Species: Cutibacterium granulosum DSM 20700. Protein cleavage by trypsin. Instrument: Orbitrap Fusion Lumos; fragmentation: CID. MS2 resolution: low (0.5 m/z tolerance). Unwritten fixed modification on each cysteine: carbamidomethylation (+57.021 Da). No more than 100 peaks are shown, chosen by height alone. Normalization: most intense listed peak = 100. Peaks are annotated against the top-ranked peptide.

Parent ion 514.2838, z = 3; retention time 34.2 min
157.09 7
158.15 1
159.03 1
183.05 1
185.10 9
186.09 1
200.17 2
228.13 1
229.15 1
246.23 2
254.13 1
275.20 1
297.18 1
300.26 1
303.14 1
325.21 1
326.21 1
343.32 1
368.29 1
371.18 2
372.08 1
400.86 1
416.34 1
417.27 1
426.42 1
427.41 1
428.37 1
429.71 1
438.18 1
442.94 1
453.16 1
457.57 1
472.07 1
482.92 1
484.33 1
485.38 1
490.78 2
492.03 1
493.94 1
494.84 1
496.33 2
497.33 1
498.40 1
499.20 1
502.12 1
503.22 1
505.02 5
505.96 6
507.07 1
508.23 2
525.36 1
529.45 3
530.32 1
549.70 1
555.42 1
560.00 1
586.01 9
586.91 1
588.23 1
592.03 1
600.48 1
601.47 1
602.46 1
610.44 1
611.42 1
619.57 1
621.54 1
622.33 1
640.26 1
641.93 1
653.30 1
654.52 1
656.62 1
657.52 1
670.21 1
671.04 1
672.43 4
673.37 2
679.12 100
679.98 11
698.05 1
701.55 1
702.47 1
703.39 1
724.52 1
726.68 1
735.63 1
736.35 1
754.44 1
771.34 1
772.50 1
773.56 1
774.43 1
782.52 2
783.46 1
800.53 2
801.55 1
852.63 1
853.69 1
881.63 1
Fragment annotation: 529.45 = y10^2+; 586.01 = y11^2+ +I; 679.12 = y13^2+ +N(+0.98)A; 185.10 = b2 +AL; 157.09 = a2; 508.23 = p-18^3+
Possible peptides: {"ALN(+0.98)AIDAEASRPALK": 0.85}
Modified residues: deamidation on N3
Theoretical neutral mass: 1539.8257 Da
Error: +2.5 ppm
Share of listed intensity explained: 60%
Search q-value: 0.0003
Source protein: Small ribosomal subunit protein uS9 (rpsI, A0A9X5LV10)
Taxon: Cutibacterium granulosum
Observed mass: 1539.830 Da
Residues whose order the peaks leave open: A1-L2, N3-A4, D6-K15